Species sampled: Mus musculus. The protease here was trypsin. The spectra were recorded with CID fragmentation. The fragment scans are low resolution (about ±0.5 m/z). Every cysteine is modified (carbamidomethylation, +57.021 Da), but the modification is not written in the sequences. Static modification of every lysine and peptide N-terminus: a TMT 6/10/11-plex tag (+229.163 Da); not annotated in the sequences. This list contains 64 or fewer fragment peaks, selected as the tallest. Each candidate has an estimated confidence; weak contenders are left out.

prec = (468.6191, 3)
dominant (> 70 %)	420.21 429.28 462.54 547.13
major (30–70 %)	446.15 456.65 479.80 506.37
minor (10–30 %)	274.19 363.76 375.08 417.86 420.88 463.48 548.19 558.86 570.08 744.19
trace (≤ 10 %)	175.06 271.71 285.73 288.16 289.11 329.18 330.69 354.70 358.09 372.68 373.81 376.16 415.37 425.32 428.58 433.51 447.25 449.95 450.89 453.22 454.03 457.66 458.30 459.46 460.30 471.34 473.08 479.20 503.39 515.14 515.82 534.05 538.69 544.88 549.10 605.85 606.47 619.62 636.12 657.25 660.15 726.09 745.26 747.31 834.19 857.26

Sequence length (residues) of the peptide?
The peptide has 11 residues.

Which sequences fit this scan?
QIVSSITASLR - 99%

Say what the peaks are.
175.06 is y1, 375.08 is y3, 446.15 is y4, 547.13 is y5, 274.19 is y5++, 660.15 is y6, 330.69 is y6++, 747.31 is y7, 834.19 is y8, 417.86 is y8++, 570.08 is b3, 657.25 is b4, 744.19 is b5, 857.26 is b6, 429.28 is b6++, 479.80 is b7++, 558.86 is b9++, 453.22 is b2-H2O, 363.76 is b5-H2O++, 420.21 is b6-H2O++, 506.37 is b8-H2O++, 462.54 is parent-H2O+++, 376.16 is y3 isotope, 447.25 is y4 isotope, 548.19 is y5 isotope, 745.26 is b5 isotope

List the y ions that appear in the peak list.
y1, y3, y4, y5, y6, y7 and y8.

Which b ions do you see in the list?
b3, b4, b5, b6, b7 and b9.

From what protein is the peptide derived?
Tubulin alpha-1A chain (Tuba1a, P68369), residues 233 to 243 (shared; other genes: 7).

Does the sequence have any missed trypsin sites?
Count: 0.